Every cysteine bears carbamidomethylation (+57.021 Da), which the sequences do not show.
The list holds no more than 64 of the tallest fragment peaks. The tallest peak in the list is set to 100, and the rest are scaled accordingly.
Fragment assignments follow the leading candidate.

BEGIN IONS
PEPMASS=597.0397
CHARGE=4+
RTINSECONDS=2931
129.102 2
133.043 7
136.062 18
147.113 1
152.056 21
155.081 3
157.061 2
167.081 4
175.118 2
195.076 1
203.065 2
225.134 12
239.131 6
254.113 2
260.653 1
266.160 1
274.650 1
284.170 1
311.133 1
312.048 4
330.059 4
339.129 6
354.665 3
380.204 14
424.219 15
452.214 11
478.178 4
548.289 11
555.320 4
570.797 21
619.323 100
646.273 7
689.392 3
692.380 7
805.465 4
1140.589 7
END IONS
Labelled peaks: {"129.102": "y1-H2O", "133.043": "Imm-C(cam)", "147.113": "y1", "239.131": "b5-H3PO4²⁺", "266.160": "y2-H2O", "274.650": "b6-H3PO4²⁺", "284.170": "y2", "354.665": "b7-H3PO4²⁺", "380.204": "b4-H3PO4", "478.178": "b4", "548.289": "b6-H3PO4", "555.320": "y5", "646.273": "b6", "689.392": "y13²⁺", "692.380": "y6", "805.465": "y7"}
Possible sequences:
1) RGPS[Phospho]PACSDSSTLALIHSALHK (90%)
Modifications: phosphorylation on S4; Intensity explained: 24%; Backbone bonds with an ion: 8 of 21; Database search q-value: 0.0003; Protein's organism: Homo sapiens; Precursor neutral mass: 2384.130 Da; Order taken from the database: R1-S4, P5-A6, C7-D9, S10-L15, S18-L20

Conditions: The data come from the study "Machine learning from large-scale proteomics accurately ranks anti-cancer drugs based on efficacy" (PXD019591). Sample source (organism): Homo sapiens. Sample conditions: material: cancer cell line. Proteins were subjected to digestion with trypsin. Note that the instrument was Q Exactive Plus.